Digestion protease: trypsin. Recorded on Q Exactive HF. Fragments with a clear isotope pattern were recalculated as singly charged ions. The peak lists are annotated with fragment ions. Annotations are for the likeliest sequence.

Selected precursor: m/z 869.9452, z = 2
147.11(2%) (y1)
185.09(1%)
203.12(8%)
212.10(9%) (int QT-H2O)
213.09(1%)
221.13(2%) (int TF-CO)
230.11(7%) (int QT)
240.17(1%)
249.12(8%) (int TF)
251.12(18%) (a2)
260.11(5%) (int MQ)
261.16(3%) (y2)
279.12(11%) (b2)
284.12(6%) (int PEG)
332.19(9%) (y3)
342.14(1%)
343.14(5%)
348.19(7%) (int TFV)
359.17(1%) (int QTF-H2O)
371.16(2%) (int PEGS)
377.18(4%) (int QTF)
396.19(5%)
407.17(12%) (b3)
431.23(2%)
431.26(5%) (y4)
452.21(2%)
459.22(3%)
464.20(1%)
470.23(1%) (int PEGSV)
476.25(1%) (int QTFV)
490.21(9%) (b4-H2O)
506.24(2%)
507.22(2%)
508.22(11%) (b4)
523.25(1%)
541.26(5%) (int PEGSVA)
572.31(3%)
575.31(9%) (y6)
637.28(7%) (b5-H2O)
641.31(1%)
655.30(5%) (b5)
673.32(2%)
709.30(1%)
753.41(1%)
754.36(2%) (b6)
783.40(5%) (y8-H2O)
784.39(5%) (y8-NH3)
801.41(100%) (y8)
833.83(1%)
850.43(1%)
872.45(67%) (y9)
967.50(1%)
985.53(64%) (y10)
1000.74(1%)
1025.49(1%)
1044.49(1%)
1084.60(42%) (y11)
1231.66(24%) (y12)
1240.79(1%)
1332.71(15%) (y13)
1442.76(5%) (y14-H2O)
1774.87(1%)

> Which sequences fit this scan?
- FMQTFVLAPEGSVANK (prob. 99%)

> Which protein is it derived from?
Ras GTPase-activating protein-binding protein 1 (G3bp1, P97855), residues 108 to 123.